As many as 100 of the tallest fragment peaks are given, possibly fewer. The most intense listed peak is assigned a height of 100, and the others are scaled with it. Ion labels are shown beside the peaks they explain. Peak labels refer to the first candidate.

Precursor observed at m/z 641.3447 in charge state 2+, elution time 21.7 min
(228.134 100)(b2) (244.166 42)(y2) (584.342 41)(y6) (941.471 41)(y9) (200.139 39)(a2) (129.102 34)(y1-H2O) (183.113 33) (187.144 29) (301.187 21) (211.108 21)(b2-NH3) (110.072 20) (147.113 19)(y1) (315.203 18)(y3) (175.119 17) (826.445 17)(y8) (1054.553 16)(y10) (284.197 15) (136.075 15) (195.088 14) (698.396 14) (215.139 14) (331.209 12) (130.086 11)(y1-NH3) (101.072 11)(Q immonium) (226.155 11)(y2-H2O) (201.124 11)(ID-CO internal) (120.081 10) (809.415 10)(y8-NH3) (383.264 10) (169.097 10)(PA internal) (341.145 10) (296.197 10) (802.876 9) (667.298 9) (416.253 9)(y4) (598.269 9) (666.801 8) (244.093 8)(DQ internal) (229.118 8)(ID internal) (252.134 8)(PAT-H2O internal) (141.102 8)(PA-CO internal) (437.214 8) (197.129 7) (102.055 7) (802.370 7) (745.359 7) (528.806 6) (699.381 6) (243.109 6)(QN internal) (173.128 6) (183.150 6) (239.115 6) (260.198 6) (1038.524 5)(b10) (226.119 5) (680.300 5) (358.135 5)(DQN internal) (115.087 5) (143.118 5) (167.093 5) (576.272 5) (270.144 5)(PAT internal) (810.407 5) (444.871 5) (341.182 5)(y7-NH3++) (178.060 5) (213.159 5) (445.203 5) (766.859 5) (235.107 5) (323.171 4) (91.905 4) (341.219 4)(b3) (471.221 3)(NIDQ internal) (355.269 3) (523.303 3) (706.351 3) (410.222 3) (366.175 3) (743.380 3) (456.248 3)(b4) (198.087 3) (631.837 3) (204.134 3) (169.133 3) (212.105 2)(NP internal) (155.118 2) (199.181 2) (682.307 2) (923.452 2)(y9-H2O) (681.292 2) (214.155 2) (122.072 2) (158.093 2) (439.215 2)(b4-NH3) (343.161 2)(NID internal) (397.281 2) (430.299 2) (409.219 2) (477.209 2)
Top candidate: LNIDQNPATAPK (99%)
Chemical formula: C55H92N16O19; Calculated mass: 1280.6725 Da; Error: +1.9 ppm; Backbone bonds with an ion: 8 of 11; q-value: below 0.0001; Order not fixed by the main ion series: L1-N2, Q5-N6, P7-A8

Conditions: Proteolysis: trypsin. Spectra from Q Exactive HF, fragmentation method HCD.